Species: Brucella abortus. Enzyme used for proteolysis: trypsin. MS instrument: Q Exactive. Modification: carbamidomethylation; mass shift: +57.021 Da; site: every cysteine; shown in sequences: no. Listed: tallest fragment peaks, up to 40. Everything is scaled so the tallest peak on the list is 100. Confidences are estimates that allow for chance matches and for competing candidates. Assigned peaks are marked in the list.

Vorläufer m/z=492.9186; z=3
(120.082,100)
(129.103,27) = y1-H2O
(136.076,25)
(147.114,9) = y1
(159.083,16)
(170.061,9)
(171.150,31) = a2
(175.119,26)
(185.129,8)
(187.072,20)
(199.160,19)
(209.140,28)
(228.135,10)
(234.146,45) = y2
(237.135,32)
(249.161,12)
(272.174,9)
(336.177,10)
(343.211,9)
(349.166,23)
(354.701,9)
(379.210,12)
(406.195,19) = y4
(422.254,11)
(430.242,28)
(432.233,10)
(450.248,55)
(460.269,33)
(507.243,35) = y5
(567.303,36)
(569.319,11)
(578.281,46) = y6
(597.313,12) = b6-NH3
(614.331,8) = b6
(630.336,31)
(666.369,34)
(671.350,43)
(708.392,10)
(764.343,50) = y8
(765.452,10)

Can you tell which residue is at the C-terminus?
It is lysine (K).

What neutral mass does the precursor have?
The value is 1475.734 Da, the product of (m/z − 1.00728) and 3.

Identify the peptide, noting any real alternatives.
VVLNMGVGEATGDSK (0.99)

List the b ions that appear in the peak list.
b6.

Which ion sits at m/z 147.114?
Peak at m/z 147.114, assigned y1: the last residue (K), charge 1+.

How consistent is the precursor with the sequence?
Taking 492.9169 as the calculated m/z, the error equals +3.4 ppm.

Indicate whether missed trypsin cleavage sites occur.
No, none.